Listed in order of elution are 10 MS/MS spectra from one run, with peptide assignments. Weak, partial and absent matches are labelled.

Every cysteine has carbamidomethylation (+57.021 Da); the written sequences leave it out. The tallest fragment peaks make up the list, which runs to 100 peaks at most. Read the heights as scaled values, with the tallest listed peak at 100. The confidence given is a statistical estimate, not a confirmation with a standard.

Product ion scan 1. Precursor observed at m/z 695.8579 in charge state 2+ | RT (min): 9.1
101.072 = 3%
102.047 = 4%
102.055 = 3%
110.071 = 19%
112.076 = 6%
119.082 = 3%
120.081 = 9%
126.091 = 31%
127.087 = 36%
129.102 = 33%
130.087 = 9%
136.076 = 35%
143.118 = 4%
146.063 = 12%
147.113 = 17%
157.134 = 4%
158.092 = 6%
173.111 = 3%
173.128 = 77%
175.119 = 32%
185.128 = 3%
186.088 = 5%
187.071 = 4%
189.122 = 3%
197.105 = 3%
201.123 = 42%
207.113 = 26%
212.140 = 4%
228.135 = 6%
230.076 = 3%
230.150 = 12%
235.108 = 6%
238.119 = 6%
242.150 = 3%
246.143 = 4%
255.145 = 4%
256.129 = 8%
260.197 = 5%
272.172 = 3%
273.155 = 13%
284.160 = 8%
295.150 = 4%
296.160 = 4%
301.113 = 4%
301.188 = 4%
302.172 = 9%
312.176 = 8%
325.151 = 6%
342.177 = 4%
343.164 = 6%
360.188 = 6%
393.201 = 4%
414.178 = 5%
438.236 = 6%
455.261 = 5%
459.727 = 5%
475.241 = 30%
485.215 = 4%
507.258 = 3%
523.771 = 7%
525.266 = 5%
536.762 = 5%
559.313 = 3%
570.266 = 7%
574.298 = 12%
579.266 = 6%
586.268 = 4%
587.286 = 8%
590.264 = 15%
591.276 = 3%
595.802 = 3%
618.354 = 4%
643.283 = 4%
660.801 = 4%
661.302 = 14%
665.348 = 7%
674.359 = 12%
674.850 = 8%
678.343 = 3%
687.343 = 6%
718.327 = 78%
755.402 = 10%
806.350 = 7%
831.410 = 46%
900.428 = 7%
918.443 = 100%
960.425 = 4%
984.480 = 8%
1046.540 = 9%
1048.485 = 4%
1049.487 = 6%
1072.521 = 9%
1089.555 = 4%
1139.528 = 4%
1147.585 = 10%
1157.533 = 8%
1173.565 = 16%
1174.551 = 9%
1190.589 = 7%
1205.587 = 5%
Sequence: SITK(+42.01)SLGADYHR with an M+1 precursor (prob. 90%)
Matched intensity: 51%
Taxon: Streptomyces coelicolor
Order not shown by the fragments: S1-I2
Fragment matches: 110.071 (imm. H); 126.091 (imm. K(ac)-NH3); 136.076 (imm. Y); 143.118 (imm. K(ac)); 158.092 (y1-NH3); 173.128 (a2); 175.119 (y1); 187.071 (internal-AD); 201.123 (b2); 242.150 (internal-LGA); 284.160 (b3-H2O); 295.150 (y2-NH3); 302.172 (b3); 312.176 (y2); 459.727 (y8++); 475.241 (y3); 559.313 (b5); 590.264 (y4); 661.302 (y5); 718.327 (y6); 831.410 (y7); 900.428 (y8-H2O); 918.443 (y8)

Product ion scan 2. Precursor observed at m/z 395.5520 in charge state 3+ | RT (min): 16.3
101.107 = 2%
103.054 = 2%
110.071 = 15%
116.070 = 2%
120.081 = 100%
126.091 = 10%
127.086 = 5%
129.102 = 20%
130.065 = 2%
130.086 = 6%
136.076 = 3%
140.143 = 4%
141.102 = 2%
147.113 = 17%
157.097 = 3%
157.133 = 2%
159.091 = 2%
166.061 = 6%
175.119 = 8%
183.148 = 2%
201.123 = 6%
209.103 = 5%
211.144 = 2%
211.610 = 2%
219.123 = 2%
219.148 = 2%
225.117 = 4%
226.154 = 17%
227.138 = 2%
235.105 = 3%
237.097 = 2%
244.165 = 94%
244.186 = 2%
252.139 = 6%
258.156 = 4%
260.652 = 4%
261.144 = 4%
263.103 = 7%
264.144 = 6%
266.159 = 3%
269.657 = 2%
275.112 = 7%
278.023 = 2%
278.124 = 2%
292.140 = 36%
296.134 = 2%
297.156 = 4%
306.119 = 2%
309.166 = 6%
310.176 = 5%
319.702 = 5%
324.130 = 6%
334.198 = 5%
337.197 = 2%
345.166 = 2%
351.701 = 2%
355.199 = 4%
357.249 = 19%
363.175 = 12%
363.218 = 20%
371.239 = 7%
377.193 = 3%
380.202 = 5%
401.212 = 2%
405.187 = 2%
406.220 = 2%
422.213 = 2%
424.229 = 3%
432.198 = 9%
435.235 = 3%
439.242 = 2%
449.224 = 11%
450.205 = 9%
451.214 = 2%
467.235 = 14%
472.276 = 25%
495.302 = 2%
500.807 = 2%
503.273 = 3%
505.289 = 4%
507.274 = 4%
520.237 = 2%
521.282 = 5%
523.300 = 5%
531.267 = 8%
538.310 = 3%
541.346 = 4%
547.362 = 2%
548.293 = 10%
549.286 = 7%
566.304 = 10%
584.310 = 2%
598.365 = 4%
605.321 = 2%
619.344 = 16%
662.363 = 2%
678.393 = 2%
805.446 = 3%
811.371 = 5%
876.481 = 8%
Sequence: K(+43.01)HASVFDLPK (prob. 90%)
Matched intensity: 68%
Taxon: Streptomyces coelicolor
Order not shown by the fragments: none
Fragment matches: 101.107 (imm. K); 110.071 (imm. H); 120.081 (imm. F); 129.102 (y1-H2O); 130.086 (y1-NH3); 147.113 (y1); 183.148 (internal-LP-CO); 209.103 (internal-HA); 211.144 (internal-LP); 225.117 (b4-H2O++); 226.154 (y2-H2O); 227.138 (y2-NH3); 235.105 (internal-FD-CO); 244.165 (y2); 263.103 (internal-FD); 278.124 (internal-HAS-H2O); 292.140 (b2-NH3); 296.134 (internal-HAS); 309.166 (b2); 310.176 (y5++); 357.249 (y3); 363.175 (b3-NH3); 380.202 (b3); 439.242 (a4); 449.224 (b4-H2O); 450.205 (b4-NH3); 467.235 (b4); 472.276 (y4); 507.274 (y9++); 538.310 (a5); 548.293 (b5-H2O); 566.304 (b5); 619.344 (y5); 805.446 (y7); 811.371 (b7-NH3); 876.481 (y8)

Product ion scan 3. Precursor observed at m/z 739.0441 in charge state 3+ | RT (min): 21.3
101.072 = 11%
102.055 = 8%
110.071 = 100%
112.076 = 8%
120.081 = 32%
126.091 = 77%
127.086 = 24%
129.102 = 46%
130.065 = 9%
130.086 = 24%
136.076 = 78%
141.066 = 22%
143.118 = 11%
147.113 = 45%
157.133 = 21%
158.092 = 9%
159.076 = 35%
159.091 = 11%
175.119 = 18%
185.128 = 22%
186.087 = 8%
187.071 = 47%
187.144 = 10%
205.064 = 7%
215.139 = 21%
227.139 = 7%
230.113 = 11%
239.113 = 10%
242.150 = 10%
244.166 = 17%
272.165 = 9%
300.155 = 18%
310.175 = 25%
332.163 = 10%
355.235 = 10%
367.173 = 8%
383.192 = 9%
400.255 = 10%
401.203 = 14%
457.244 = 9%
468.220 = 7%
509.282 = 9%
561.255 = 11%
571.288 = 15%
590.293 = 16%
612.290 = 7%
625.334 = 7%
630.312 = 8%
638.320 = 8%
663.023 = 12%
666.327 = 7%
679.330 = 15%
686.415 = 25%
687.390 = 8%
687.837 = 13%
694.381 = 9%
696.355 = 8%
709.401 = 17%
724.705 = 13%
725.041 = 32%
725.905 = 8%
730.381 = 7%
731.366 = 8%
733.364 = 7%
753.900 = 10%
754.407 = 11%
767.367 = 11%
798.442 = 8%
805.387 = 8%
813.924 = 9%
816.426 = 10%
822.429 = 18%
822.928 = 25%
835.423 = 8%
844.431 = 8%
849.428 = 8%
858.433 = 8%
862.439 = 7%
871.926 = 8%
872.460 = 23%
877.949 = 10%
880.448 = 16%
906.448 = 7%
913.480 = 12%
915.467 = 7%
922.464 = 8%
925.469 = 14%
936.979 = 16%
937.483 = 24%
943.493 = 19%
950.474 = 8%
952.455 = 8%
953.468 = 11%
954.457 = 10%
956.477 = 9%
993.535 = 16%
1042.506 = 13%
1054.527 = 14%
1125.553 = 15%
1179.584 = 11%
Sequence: GEITQHTLLHEDVK(+43.01)NFYK (prob. 40%); or none of these (prob. 60%)
Fragment matches: 101.072 (imm. Q); 102.055 (imm. E); 110.071 (imm. H); 120.081 (imm. F); 129.102 (y1-H2O); 130.086 (y1-NH3); 136.076 (imm. Y); 147.113 (y1); 159.076 (a2); 187.071 (b2); 272.165 (a3); 300.155 (b3); 310.175 (y2); 367.173 (internal-TQH); 383.192 (b4-H2O); 401.203 (b4); 457.244 (y3); 468.220 (internal-TQHT); 571.288 (y4); 630.312 (b11++); 638.320 (a6); 666.327 (b6); 679.330 (b12-NH3++); 687.837 (b12++); 733.364 (parent-NH3+++); 767.367 (b7); 813.924 (b14-H2O++); 822.928 (b14++); 835.423 (y13-NH3++); 862.439 (b8-H2O); 880.448 (b8); 953.468 (b16++); 956.477 (y7); 993.535 (b9)

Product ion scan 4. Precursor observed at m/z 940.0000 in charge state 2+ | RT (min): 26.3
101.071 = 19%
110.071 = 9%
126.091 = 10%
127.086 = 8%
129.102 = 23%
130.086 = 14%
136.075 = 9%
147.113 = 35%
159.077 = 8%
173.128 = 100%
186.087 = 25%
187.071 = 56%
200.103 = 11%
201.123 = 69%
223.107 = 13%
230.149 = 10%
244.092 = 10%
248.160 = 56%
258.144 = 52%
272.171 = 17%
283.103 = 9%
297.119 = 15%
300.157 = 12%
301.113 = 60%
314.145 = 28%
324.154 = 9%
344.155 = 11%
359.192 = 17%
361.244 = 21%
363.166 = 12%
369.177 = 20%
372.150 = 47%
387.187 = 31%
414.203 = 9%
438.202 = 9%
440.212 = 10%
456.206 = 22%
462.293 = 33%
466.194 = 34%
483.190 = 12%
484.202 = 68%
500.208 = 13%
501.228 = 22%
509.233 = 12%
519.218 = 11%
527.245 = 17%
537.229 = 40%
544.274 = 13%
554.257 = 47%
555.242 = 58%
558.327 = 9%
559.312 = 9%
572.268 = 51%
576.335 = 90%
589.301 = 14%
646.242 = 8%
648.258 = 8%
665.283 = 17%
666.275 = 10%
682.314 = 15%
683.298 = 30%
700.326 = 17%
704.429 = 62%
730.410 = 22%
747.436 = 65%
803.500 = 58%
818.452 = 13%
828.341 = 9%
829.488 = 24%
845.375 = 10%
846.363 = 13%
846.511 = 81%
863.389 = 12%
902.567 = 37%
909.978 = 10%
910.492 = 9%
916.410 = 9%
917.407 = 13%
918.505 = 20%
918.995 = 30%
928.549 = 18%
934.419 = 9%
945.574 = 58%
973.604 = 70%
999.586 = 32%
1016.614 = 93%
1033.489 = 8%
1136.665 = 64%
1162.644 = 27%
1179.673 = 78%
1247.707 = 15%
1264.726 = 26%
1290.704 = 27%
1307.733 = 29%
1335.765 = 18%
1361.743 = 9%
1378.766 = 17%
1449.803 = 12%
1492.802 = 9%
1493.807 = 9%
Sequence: SLGENAQYAVVK(+43.01)NTLTK (prob. 90%)
Matched intensity: 70%
Taxon: Streptomyces coelicolor
Order not shown by the fragments: S1-L2
Fragment matches: 101.071 (imm. Q); 129.102 (y1-H2O); 130.086 (y1-NH3); 136.075 (imm. Y); 147.113 (y1); 159.077 (internal-GE-CO); 173.128 (a2); 186.087 (internal-NA); 187.071 (internal-GE); 200.103 (internal-AQ); 201.123 (b2); 230.149 (a3); 244.092 (internal-EN); 248.160 (y2); 258.144 (b3); 283.103 (internal-GEN-H2O); 300.157 (internal-LGE); 301.113 (internal-GEN); 314.145 (internal-NAQ); 359.192 (a4); 361.244 (y3); 363.166 (internal-AQY); 369.177 (b4-H2O); 372.150 (internal-GENA); 387.187 (b4); 462.293 (y4); 484.202 (b5-NH3); 501.228 (b5); 544.274 (a6); 554.257 (b6-H2O); 555.242 (b6-NH3); 558.327 (y5-H2O); 559.312 (y5-NH3); 572.268 (b6); 576.335 (y5); 682.314 (b7-H2O); 683.298 (b7-NH3); 700.326 (b7); 730.410 (y6-NH3); 747.436 (y6); 845.375 (b8-H2O); 846.363 (b8-NH3); 846.511 (y7); 863.389 (b8); 916.410 (b9-H2O); 917.407 (b9-NH3); 928.549 (y8-NH3); 934.419 (b9); 945.574 (y8); 999.586 (y9-NH3); 1016.614 (y9); 1033.489 (b10); 1162.644 (y10-NH3); 1179.673 (y10); 1290.704 (y11-NH3); 1307.733 (y11); 1361.743 (y12-NH3); 1378.766 (y12); 1492.802 (y13); 1493.807 (y13 13C)

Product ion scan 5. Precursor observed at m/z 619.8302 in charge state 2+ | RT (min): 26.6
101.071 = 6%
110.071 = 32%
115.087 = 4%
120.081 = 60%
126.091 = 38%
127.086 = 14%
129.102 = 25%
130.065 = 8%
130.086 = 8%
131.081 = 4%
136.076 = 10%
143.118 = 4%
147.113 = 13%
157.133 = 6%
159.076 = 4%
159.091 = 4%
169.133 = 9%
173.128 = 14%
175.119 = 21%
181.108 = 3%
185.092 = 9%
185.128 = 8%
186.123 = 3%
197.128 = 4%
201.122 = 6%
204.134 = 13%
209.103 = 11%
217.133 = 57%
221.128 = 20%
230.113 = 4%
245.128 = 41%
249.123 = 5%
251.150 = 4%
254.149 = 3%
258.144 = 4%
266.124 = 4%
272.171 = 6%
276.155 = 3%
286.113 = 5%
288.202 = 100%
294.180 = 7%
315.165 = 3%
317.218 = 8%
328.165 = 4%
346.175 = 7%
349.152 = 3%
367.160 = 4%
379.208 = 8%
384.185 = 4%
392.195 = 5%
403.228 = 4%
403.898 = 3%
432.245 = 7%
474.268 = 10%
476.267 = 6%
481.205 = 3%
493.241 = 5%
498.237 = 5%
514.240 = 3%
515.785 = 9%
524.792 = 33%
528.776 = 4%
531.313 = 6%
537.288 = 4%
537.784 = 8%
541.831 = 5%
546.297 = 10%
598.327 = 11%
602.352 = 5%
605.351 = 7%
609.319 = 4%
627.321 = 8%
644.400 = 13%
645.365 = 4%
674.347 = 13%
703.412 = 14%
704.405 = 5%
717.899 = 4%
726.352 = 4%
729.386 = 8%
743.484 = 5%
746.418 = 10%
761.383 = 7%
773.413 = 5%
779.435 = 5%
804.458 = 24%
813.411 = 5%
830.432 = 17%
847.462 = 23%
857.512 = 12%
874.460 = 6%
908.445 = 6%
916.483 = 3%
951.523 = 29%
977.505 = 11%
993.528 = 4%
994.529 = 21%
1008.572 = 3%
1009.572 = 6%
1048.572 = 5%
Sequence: FPFTTK(+43.01)ADLR (prob. 90%)
Matched intensity: 40%
Taxon: Streptomyces coelicolor
Order not shown by the fragments: none
Fragment matches: 120.081 (imm. F); 175.119 (y1); 217.133 (a2); 245.128 (b2); 288.202 (y2); 328.165 (internal-PFT-H2O); 346.175 (internal-PFT); 392.195 (b3); 403.228 (y3); 474.268 (y4); 493.241 (b4); 537.288 (y9-H2O++); 537.784 (y9-NH3++); 546.297 (y9++); 645.365 (y5); 729.386 (y6-NH3); 746.418 (y6); 830.432 (y7-NH3); 847.462 (y7); 977.505 (y8-NH3); 994.529 (y8)

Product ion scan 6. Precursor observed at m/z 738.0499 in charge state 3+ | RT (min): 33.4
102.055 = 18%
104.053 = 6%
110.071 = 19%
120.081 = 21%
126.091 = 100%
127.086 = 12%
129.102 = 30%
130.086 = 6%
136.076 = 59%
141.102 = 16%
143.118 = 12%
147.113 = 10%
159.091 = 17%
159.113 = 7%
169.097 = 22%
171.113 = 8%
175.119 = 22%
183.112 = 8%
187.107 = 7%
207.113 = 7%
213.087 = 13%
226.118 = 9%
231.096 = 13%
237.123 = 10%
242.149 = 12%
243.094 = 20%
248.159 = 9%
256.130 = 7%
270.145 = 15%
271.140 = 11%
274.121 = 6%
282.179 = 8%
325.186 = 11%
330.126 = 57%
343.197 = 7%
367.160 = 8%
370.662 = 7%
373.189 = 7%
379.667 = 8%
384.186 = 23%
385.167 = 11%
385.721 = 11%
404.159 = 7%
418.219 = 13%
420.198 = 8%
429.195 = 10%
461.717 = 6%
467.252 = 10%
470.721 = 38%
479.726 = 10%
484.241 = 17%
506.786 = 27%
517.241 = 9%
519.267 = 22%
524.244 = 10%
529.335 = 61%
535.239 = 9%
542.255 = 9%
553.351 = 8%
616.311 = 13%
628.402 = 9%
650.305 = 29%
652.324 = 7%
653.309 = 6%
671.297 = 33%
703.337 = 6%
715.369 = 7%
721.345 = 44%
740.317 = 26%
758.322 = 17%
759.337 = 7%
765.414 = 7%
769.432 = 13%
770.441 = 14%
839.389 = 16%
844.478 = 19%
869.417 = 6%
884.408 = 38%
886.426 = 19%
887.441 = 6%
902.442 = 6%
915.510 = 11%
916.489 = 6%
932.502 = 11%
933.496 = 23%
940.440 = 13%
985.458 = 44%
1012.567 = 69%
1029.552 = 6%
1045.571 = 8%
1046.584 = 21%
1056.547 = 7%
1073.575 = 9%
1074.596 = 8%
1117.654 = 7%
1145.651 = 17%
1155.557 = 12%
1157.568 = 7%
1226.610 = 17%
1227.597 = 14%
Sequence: DKCIVVNGVAK(+42.01)TYAMTGWR with an M+1 precursor (prob. 80%); or DKCIVVN(+0.98)GVAK(+42.01)TYAMTGWR (prob. 5%)
Taxon: Streptomyces coelicolor
Fragment matches (best match): 104.053 (imm. M); 126.091 (imm. K(ac)-NH3); 136.076 (imm. Y); 143.118 (imm. K(ac)); 159.091 (imm. W); 175.119 (y1); 226.118 (b2-H2O); 271.140 (internal-VNG); 325.186 (internal-AK(+42.01)T-H2O); 343.197 (internal-AK(+42.01)T); 373.189 (internal-CIV); 404.159 (b3); 418.219 (y3); 517.241 (b4); 519.267 (y4); 616.311 (b5); 650.305 (y5); 703.337 (y6-H2O); 721.345 (y6); 869.417 (b8-NH3); 884.408 (y7); 985.458 (y8); 1056.547 (b10); 1155.557 (y9); 1226.610 (y10)

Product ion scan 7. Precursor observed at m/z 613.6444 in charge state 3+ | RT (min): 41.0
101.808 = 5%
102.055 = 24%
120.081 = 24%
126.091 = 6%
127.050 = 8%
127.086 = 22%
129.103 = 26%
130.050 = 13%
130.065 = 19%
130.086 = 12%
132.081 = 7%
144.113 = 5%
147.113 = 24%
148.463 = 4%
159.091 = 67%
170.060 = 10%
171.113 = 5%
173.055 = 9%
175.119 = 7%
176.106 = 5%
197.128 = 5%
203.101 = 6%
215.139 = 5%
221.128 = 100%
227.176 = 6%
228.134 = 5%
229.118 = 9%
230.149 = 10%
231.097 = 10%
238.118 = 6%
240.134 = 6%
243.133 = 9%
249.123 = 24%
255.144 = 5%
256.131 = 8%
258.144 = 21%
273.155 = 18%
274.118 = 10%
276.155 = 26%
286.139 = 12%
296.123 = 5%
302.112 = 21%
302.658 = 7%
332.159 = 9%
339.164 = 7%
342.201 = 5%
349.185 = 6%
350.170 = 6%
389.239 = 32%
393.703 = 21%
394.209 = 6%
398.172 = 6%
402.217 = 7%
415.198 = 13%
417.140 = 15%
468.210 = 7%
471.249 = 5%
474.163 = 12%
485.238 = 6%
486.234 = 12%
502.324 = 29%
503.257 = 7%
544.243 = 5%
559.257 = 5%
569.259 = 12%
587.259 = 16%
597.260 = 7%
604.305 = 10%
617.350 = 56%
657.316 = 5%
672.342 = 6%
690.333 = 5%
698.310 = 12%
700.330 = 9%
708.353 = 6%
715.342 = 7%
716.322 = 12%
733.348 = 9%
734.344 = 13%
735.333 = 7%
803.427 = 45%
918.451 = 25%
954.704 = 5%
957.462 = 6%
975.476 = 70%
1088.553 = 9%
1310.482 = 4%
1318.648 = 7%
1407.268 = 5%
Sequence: TFTK(+42.01)TELGDWDLLEK with an M+1 precursor (prob. 99%)
Matched intensity: 67%
Taxon: Streptomyces coelicolor
Order not shown by the fragments: T1-F2, T5-E6
Fragment matches: 102.055 (imm. E); 120.081 (imm. F); 126.091 (imm. K(ac)-NH3); 129.103 (y1-H2O); 130.086 (y1-NH3); 147.113 (y1); 159.091 (imm. W); 171.113 (internal-LG); 173.055 (internal-GD); 203.101 (internal-TE-CO); 215.139 (internal-EL-CO); 221.128 (a2); 227.176 (internal-LL); 229.118 (internal-DL); 231.097 (internal-TE); 243.133 (internal-EL); 249.123 (b2); 258.144 (y2-H2O); 274.118 (internal-DW-CO); 276.155 (y2); 286.139 (internal-LGD); 302.112 (internal-DW); 332.159 (b3-H2O); 342.201 (internal-DLL); 350.170 (b3); 389.239 (y3); 393.703 (y6-NH3++); 402.217 (y6++); 415.198 (internal-WDL); 417.140 (internal-DWD); 474.163 (internal-GDWD); 502.324 (y4); 617.350 (y5); 803.427 (y6); 918.451 (y7); 957.462 (y8-H2O); 975.476 (y8); 1088.553 (y9); 1318.648 (y11)

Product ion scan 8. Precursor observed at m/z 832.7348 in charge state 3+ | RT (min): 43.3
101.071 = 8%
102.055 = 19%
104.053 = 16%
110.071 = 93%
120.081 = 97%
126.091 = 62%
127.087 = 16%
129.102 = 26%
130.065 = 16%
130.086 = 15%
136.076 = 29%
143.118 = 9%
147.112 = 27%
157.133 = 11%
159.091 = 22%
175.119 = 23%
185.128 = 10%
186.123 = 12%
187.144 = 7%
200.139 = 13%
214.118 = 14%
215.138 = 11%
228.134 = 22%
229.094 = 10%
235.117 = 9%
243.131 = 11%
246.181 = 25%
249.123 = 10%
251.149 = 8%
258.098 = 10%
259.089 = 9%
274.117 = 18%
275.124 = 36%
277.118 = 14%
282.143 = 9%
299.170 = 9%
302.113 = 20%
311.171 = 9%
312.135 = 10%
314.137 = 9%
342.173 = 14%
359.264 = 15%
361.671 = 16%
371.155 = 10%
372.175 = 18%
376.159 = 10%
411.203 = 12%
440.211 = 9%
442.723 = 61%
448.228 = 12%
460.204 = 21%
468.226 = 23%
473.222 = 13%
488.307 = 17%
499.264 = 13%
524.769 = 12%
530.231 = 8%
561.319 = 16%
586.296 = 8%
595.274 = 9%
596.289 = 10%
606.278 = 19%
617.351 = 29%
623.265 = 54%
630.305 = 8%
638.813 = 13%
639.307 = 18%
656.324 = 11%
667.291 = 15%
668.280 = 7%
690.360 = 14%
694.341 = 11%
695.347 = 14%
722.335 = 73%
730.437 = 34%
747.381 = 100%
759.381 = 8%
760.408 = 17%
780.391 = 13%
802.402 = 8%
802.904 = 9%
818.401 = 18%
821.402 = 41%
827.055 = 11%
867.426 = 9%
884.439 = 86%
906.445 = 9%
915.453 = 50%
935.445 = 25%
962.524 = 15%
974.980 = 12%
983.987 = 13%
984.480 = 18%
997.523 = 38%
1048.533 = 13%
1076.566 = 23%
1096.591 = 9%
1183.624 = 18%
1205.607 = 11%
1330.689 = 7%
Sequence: DWGK(+42.01)HPESWFSVLHGEILCR with an M+1 precursor (prob. 99%)
Matched intensity: 42%
Taxon: Streptomyces coelicolor
Order not shown by the fragments: D1-W2, G3-K4, P6-E7, S8-W9, L18-C19
Fragment matches: 102.055 (imm. E); 110.071 (imm. H); 120.081 (imm. F); 126.091 (imm. K(ac)-NH3); 143.118 (imm. K(ac)); 159.091 (imm. W); 175.119 (y1); 274.117 (a2); 302.113 (b2); 442.723 (y7++); 448.228 (y3); 499.264 (y8++); 561.319 (y4); 690.360 (y5); 747.381 (y6); 802.402 (y13++); 802.904 (y13++ 13C); 884.439 (y7); 906.445 (y15-H2O++); 915.453 (y15++); 974.980 (y16-H2O++); 983.987 (y16++); 984.480 (y16++ 13C); 997.523 (y8); 1096.591 (y9); 1183.624 (y10); 1330.689 (y11)

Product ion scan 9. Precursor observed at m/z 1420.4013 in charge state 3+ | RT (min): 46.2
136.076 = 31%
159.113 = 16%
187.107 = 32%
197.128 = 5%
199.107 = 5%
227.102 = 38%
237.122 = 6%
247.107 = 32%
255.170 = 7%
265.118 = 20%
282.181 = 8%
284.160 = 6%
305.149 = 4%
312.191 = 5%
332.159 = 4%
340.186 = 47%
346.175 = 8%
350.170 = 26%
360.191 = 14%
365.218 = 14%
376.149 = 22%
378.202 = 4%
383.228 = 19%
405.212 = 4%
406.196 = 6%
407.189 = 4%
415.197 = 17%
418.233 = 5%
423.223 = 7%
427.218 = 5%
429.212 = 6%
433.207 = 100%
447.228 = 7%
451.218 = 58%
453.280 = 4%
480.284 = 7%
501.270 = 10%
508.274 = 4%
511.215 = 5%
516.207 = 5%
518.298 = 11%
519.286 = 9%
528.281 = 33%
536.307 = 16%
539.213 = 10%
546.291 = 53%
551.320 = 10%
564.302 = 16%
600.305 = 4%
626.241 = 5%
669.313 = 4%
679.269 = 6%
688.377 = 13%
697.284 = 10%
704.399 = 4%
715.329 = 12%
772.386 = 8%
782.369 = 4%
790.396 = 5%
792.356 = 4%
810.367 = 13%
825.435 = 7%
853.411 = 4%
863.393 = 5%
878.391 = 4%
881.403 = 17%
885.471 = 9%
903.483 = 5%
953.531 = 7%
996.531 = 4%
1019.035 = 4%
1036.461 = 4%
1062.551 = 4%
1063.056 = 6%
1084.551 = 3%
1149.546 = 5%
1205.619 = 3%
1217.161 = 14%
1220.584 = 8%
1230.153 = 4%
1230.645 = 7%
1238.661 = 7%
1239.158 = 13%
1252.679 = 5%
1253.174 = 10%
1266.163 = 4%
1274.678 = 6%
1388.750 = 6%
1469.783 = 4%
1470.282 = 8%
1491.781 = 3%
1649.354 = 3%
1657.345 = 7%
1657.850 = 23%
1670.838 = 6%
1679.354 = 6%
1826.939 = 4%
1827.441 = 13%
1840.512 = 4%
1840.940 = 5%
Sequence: unassigned

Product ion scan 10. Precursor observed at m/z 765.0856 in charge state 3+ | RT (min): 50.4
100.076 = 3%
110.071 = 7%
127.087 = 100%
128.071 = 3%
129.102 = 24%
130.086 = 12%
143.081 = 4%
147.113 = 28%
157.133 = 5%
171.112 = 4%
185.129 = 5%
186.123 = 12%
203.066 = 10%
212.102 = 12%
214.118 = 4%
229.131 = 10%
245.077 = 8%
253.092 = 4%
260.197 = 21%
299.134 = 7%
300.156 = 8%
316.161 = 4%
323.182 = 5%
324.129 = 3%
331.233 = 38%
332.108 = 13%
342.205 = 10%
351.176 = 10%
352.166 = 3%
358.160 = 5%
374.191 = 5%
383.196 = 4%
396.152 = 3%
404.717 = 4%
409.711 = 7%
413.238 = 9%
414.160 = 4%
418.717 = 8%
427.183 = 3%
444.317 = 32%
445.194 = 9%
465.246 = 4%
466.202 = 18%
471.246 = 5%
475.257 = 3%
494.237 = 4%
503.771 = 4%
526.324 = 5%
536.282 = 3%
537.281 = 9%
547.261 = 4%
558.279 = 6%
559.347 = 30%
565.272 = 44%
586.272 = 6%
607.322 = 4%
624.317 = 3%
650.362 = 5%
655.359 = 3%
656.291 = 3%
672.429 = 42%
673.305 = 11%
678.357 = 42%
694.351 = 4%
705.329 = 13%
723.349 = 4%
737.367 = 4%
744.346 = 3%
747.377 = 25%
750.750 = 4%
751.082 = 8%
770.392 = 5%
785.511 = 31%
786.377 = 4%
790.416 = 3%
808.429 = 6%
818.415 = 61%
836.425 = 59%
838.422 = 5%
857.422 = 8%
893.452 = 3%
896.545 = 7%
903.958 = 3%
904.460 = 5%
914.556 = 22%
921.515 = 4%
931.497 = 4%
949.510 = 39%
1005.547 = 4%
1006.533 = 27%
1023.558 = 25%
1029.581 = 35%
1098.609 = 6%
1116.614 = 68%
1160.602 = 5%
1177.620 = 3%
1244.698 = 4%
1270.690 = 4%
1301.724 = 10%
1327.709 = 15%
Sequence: AAAHDVLSALGK(+42.01)SDELLDIALK with an M+1 precursor (prob. 99%)
Matched intensity: 72%
Taxon: Streptomyces coelicolor
Order not shown by the fragments: none
Fragment matches: 110.071 (imm. H); 129.102 (y1-H2O); 130.086 (y1-NH3); 143.081 (b2); 147.113 (y1); 157.133 (internal-AL-CO); 171.112 (internal-LG); 185.129 (internal-AL); 186.123 (a3); 203.066 (internal-SD); 214.118 (b3); 245.077 (internal-DE); 253.092 (internal-HD); 260.197 (y2); 300.156 (internal-DIA); 323.182 (a4); 324.129 (internal-AHD); 331.233 (y3); 332.108 (internal-SDE); 342.205 (internal-LLD); 351.176 (b4); 358.160 (internal-DEL); 374.191 (b8-H2O++); 383.196 (b8++); 409.711 (b9-H2O++); 413.238 (internal-LDIA); 418.717 (b9++); 444.317 (y4); 445.194 (internal-SDEL); 465.246 (internal-HDVL); 466.202 (b5); 471.246 (internal-DELL); 475.257 (b10++); 503.771 (b11++); 537.281 (a6); 547.261 (b6-H2O); 559.347 (y5); 565.272 (b6); 650.362 (a7); 672.429 (y6); 678.357 (b7); 747.377 (b8-H2O); 785.511 (y7); 808.429 (a9); 818.415 (b9-H2O); 836.425 (b9); 896.545 (y8-H2O); 914.556 (y8); 921.515 (a10); 931.497 (b10-H2O); 949.510 (b10); 1006.533 (b11); 1029.581 (y9); 1098.609 (y10-H2O); 1116.614 (y10)

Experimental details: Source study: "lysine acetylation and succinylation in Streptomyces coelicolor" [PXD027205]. This one is from Streptomyces coelicolor. Mycelium from TSB with 50 mM glucose was lysed in urea buffer with deacetylase inhibitors, TCA-precipitated and trypsin-digested. Acetyl- or succinyl-lysine peptides were enriched with antibody beads and run by nanoLC-MS/MS, data-dependent top 20, on a Q Exactive Orbitrap. The sample: strain: M145; material: mycelium cells; medium: TSB with 50 mM glucose; time: log phase, 2 days. Digest: trypsin. Measured on Q Exactive HF-X (HCD).